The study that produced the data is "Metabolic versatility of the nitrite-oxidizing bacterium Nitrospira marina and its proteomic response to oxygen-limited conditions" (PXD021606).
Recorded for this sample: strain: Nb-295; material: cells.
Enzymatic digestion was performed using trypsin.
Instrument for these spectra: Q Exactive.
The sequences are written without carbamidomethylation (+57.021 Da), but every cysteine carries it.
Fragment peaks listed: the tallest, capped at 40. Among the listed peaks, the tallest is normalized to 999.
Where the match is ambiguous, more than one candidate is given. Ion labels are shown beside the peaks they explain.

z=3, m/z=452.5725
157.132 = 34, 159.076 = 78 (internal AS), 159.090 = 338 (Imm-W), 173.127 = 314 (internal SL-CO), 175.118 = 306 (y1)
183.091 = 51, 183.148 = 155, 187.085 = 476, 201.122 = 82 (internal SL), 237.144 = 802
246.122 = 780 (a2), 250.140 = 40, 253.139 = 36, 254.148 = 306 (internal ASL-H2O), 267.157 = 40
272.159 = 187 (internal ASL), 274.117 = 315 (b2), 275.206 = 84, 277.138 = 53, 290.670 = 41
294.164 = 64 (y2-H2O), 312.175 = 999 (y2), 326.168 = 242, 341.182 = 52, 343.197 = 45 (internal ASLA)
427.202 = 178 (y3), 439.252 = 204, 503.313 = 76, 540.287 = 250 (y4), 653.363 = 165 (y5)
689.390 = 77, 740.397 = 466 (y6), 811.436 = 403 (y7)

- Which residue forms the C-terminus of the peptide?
  Arginine (R)

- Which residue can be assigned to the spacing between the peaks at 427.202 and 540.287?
  gap=113.085; residue=leucine or isoleucine (L/I); residue mass=113.084

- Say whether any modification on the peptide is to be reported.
  No, nothing to report.

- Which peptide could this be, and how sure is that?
  SWASLASLLDHR 90%